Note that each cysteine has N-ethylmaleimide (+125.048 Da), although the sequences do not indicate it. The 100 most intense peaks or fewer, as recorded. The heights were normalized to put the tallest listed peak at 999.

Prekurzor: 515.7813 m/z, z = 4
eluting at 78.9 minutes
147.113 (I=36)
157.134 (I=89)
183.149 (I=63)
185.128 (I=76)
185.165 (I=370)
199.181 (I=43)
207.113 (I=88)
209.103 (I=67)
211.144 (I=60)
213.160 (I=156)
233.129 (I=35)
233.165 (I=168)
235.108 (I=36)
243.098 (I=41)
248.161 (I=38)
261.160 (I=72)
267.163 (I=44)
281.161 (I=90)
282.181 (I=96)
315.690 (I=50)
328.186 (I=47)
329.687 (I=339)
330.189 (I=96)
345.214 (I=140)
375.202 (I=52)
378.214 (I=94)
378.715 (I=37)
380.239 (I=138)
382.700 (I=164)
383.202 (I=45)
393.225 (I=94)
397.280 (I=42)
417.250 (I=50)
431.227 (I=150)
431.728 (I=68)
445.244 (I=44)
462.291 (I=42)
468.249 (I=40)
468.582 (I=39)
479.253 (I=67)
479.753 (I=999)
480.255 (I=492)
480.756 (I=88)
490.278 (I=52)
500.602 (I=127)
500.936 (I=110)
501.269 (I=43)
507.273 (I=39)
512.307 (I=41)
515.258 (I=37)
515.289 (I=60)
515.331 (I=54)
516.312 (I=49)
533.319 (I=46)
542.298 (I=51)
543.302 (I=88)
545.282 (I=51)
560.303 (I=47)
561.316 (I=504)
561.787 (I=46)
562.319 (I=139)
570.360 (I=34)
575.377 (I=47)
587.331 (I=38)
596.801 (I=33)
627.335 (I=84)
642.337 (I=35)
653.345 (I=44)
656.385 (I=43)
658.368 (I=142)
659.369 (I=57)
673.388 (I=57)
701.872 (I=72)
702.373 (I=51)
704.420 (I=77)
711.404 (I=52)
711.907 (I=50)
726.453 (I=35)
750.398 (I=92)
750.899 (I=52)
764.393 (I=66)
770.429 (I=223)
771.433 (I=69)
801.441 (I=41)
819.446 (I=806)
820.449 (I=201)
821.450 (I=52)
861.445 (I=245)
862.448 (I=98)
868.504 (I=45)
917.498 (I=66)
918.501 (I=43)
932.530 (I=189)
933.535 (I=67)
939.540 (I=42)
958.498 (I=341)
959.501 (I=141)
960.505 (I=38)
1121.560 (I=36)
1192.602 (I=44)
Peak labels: 397.280 y3 +VIR(+10), 512.307 y4 +D, 627.335 y5 +D, 764.393 y6 +H, 382.700 y6²⁺, 861.445 y7 +P, 431.227 y7²⁺, 958.498 y8 +P, 479.753 y8²⁺, 1121.560 y9 +Y, 1192.602 y10 +A, 596.801 y10²⁺, 653.345 y11²⁺ +L, 701.872 y12²⁺ +P, 468.249 y12³⁺, 750.398 y13²⁺ +P, 500.602 y13³⁺, 185.128 b2 +AL, 393.225 b4 +AH, 490.278 b5 +P, 561.316 b6 +A, 281.161 b6²⁺, 658.368 b7 +P, 329.687 b7²⁺, 378.214 b8²⁺ +P, 868.504 b9 +L, 939.540 b10 +A, 543.302 b6-H2O, 157.134 a2, 533.319 a6, 183.149 PL-CO internal, 185.165 VI-CO internal, 207.113 AY-CO internal, 209.103 AH internal, 211.144 PL internal, 213.160 VI internal, 235.108 AY internal, 282.181 PLA internal, 328.186 DVI internal, 445.244 PLAY internal, 542.298 PPLAY internal, 330.189 b7²⁺ 13C, 378.715 b8²⁺ 13C, 383.202 y6²⁺ 13C, 431.728 y7²⁺ 13C, 468.582 y12³⁺ 13C, 480.255 y8²⁺ 13C, 480.756 y8²⁺ 13C2, 500.936 y13³⁺ 13C, 501.269 y13³⁺ 13C2, 562.319 b6 13C, 659.369 b7 13C, 702.373 y12²⁺ 13C, 750.899 y13²⁺ 13C, 862.448 y7 13C, 959.501 y8 13C, 960.505 y8 13C2
Peptide call: ALAHPAPPLAYPPHDDVIR(+10) (prob. 0.99)
Formula: C89[13C]6H144N22[15N]4O25
Theoretical neutral mass: 2059.0879 Da
Precursor mass error: +4.0 ppm
Explained intensity: 66%
From protein: 2-hydroxyacyl-CoA lyase (Hacl, Q7K3B7)
Neutral mass: 2059.096 Da
Order not shown by the fragments: A1-L2, A3-H4, V17-R19

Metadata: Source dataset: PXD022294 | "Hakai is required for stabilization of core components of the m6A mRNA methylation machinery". Species: Drosophila melanogaster. Sample details: strain: S2R+; material: cells; silac mix: Hakai knockdown (heavy) vs lacZ control knockdown (light), forward. Peptides were generated by digestion with trypsin. The fragmentation method was HCD, and the measurements were made on Q Exactive Plus.